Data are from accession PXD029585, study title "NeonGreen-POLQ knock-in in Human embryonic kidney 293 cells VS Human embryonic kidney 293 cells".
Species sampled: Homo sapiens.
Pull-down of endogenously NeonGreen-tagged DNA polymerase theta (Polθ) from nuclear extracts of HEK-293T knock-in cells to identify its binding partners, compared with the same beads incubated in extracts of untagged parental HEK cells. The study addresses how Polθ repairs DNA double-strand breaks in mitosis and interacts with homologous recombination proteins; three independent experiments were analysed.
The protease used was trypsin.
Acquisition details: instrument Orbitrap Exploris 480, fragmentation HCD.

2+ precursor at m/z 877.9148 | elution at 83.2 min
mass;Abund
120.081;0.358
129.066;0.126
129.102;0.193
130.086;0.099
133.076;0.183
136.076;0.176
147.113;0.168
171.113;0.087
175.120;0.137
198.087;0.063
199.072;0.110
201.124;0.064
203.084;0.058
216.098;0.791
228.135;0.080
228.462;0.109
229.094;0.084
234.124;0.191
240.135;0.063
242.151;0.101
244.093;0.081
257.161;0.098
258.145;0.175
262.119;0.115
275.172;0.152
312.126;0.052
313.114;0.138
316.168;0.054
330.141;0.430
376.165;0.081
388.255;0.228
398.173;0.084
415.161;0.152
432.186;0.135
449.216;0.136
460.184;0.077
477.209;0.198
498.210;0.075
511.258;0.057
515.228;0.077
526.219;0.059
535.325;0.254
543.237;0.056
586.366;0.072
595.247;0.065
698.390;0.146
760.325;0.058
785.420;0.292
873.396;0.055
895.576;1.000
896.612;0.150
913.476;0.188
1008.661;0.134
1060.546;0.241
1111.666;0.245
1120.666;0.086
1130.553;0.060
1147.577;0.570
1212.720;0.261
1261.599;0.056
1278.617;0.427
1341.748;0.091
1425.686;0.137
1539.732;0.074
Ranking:
1. TNNFMSFQSYFLQK - 99%
PTMs: none
Elemental formula: C81H115N19O23S
Share of listed intensity explained: 63%
Bond coverage: 12 of 13
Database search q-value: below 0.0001
Source protein: Transcription initiation factor TFIID subunit 2 (TAF2, Q6P1X5)
Position in protein: 738-751
Observed mass: 1753.815 Da
Annotation: [(120.08, "F immonium"), (129.10, "y1-H2O"), (130.09, "y1-NH3"), (136.08, "Y immonium"), (147.11, "y1"), (198.09, "b2-H2O"), (199.07, "b2-NH3"), (216.10, "b2"), (229.09, "NN internal"), (234.12, "NF-CO internal"), (242.15, "LQ internal"), (257.16, "y2-H2O"), (258.15, "y2-NH3"), (262.12, "NF internal"), (275.17, "y2"), (312.13, "b3-H2O"), (313.11, "b3-NH3"), (330.14, "b3"), (388.26, "y3"), (398.17, "SYF internal"), (449.22, "a4"), (460.18, "b4-NH3"), (477.21, "b4"), (511.26, "SYFL internal"), (535.33, "y4"), (698.39, "y5"), (785.42, "y6"), (913.48, "y7"), (1060.55, "y8"), (1130.55, "y9-NH3"), (1147.58, "y9"), (1261.60, "y10-NH3"), (1278.62, "y10"), (1425.69, "y11"), (1539.73, "y12")]
Probable co-eluting peptide: LGENETCIPIVAGIVAR (2+, m/z 877.98): b2 171.11, y1 175.12, y6 586.37, y9 895.58, y10 1008.66, y11 1111.67, y12 1212.72, y13 1341.75